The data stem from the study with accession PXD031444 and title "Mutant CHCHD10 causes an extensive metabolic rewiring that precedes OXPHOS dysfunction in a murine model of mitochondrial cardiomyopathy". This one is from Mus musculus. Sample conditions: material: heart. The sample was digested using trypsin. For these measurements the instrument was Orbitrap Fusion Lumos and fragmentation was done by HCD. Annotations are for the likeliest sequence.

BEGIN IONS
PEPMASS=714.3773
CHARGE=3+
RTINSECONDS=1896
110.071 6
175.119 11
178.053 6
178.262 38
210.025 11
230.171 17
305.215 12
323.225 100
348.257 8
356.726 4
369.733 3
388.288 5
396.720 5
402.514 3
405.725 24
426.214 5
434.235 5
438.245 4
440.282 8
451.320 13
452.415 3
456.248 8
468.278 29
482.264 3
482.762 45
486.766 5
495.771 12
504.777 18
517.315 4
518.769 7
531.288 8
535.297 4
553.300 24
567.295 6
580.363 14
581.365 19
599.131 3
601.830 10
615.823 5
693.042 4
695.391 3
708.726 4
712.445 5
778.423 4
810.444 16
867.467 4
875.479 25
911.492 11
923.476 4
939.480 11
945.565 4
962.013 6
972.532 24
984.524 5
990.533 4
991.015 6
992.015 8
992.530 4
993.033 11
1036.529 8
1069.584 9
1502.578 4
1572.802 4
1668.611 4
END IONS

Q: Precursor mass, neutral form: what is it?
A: Result 2140.110 Da; calc: (m/z − 1.00728) × 3.

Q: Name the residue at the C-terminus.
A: It is lysine (K).

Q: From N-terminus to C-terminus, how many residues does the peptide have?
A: 13 residues long.

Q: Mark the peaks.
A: [(875.479, "y5-CH4SO"), (405.725, "b4 2+"), (553.300, "b7 2+"), (972.532, "y6-CH4SO"), (504.777, "b6 2+"), (810.444, "b4"), (580.363, "y2"), (451.320, "y1"), (305.215, "cleaved tag"), (495.771, "b6-H2O 2+"), (911.492, "b5"), (939.480, "y5"), (601.830, "b8 2+"), (1069.584, "y7-CH4SO"), (456.248, "b5 2+"), (1036.529, "y6"), (518.769, "y6 2+"), (567.295, "y7 2+"), (615.823, "y8 2+"), (486.766, "y6-CH4SO 2+"), (396.720, "b4-H2O 2+"), (778.423, "y4-CH4SO"), (990.533, "b6-H2O"), (693.042, "precursor-CH4SO 3+"), (535.297, "y7-CH4SO 2+"), (695.391, "y3")]

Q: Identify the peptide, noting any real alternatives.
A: [TMTpro]-RSFDTPPPPM[Oxidation]DEK[TMTpro] - 99%

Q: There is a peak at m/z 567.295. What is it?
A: m/z 567.295 is identified as y7 2+, representing the last 7 residues (PPPMDEK), charge 2+.

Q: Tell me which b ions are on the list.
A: b4, b5, b6, b7 and b8.

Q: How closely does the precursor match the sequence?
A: The m/z calculates to 714.3779, so the error is -0.9 ppm.

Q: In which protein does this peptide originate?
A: Phosphoglycerate mutase 2 (Pgam2, O70250), residues 117 to 129.